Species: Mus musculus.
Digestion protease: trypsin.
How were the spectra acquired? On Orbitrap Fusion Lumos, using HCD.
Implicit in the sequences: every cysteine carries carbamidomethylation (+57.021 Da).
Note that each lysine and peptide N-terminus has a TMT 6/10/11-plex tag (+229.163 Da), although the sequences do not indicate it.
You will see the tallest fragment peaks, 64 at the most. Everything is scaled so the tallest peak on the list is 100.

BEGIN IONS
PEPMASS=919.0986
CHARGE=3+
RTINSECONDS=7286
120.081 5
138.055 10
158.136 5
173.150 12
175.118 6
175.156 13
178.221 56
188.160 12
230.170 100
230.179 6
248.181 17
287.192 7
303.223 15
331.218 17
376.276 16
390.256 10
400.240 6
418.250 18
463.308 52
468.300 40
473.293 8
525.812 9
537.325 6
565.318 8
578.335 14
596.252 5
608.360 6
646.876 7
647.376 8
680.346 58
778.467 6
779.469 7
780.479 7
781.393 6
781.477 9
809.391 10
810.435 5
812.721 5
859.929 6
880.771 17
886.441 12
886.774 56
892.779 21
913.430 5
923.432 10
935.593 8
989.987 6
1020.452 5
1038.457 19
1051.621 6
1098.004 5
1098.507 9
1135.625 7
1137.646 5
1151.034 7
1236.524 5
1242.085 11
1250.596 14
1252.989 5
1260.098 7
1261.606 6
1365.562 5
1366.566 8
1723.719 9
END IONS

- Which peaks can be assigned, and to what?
  376.276 (y1 +K), 463.308 (y2 +S), 578.335 (y3 +D), 935.593 (y4 +K), 468.300 (y4²⁺), 525.812 (y5²⁺ +D), 646.876 (y7²⁺ +LE), 331.218 (b1 +T), 418.250 (b2 +S), 565.318 (b3 +F), 680.346 (b4 +D), 809.391 (b5 +E), 923.432 (b6 +N), 1038.457 (b7 +D), 810.435 (y10-H3PO4²⁺), 400.240 (b2-H2O), 1020.452 (b7-H2O), 1236.524 (b9-H3PO4), 1365.562 (b10-H3PO4), 1098.004 (b15-H3PO4²⁺), 303.223 (a1), 390.256 (a2), 537.325 (a3), 781.393 (a5), 886.441 (precursor-H3PO4³⁺), 913.430 (precursor-NH3³⁺), 473.293 (int. DK), 120.081 (imm(F)), 230.170 (cleaved tag), 647.376 (y7²⁺+i), 1098.507 (b15-H3PO4²⁺+i), 1366.566 (b10-H3PO4+i)

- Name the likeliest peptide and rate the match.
  #1 TSFDENDS(ph)EELEDKDSK (99%)

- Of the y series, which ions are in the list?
  y1, y2, y3, y4, y5 and y7.

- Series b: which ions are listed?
  b1, b2, b3, b4, b5, b6 and b7.